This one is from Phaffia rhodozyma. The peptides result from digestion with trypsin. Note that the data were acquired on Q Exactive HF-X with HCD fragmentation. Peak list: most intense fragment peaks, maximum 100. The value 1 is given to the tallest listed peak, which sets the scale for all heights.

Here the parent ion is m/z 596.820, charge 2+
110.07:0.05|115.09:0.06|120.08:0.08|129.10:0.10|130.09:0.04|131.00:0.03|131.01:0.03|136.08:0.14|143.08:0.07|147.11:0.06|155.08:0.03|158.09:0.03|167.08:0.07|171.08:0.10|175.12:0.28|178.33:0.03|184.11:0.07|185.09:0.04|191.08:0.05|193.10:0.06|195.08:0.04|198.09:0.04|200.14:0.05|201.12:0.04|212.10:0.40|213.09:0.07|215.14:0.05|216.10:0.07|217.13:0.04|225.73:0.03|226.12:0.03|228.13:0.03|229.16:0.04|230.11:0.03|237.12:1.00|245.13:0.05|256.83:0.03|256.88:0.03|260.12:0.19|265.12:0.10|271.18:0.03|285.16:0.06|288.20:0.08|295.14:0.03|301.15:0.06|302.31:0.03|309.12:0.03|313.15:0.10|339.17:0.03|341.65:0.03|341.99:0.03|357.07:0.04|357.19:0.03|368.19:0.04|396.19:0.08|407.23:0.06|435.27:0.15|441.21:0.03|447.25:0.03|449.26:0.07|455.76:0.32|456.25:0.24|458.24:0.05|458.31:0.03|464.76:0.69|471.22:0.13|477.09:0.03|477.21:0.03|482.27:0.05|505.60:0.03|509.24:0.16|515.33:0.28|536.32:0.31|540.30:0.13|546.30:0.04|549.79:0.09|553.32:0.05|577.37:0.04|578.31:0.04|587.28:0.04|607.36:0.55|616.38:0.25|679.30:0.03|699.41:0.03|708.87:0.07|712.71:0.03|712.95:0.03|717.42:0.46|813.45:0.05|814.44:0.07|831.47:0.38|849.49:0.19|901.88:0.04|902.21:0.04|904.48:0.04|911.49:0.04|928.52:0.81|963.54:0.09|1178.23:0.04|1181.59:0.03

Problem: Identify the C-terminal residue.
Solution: Arginine, i.e. R.

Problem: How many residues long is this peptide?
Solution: 11 residues long.

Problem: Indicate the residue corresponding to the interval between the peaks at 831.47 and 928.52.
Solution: Peak-to-peak difference 97.05; matches proline (P), residue mass 97.05.

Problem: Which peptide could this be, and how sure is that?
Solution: TYPNTTGGIIR, 99%

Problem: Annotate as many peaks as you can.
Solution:
175.12 y1
288.20 y2
458.31 y4
515.33 y5
616.38 y6
717.42 y7
831.47 y8
928.52 y9
464.76 y9 2+
546.30 y10 2+
265.12 b2
158.09 y1-NH3
271.18 y2-NH3
699.41 y7-H2O
813.45 y8-H2O
814.44 y8-NH3
407.23 y8-H2O 2+
911.49 y9-NH3
455.76 y9-H2O 2+
456.25 y9-NH3 2+
237.12 a2
184.11 int. PN-CO
198.09 int. NT-H2O
212.10 int. PN
216.10 int. NT
228.13 int. GGI
260.12 int. TTG
295.14 int. PNT-H2O
313.15 int. PNT
471.22 int. PNTTG
136.08 Imm-Y

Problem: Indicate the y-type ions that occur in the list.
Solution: y1, y2, y4, y5, y6, y7, y8, y9 and y10.